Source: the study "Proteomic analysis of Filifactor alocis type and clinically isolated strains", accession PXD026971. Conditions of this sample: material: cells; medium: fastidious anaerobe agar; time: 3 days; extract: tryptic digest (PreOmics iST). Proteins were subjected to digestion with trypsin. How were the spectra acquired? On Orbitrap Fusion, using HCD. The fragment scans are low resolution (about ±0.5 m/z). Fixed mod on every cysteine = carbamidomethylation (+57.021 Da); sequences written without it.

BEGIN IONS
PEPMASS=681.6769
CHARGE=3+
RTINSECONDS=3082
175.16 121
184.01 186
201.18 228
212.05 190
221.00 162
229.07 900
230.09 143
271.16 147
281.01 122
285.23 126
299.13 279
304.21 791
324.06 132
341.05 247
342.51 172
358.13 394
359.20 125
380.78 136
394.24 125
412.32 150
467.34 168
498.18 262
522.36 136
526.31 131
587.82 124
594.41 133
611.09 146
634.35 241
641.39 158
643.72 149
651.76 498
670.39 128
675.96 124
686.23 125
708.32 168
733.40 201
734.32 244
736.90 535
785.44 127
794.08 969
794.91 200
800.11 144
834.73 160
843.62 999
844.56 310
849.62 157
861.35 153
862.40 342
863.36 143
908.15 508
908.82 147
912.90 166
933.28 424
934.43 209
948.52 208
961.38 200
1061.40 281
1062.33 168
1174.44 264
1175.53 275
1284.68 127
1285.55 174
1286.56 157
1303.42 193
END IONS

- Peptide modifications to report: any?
  The answer is no.

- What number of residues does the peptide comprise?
  The peptide has 18 residues.

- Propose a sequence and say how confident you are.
  NNEVNGIQLQAEVSKDER
Probability correct: 0.99

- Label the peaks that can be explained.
  y1 175.16 | b2-NH3 212.05 | b2 229.07 | y2 304.21 | b3-NH3 341.05 | b3 358.13 | b3 isotope 359.20 | y10++ 587.82 | y5 634.35 | y11++ 651.76 | precursor-H2O+++ 675.96 | y12++ 708.32 | y6 733.40 | y13++ 736.90 | y14++ 794.08 | y15++ 843.62 | y7 862.40 | y7 isotope 863.36 | y16++ 908.15 | y8 933.28 | y8 isotope 934.43 | y9 1061.40 | y9 isotope 1062.33 | y10 1174.44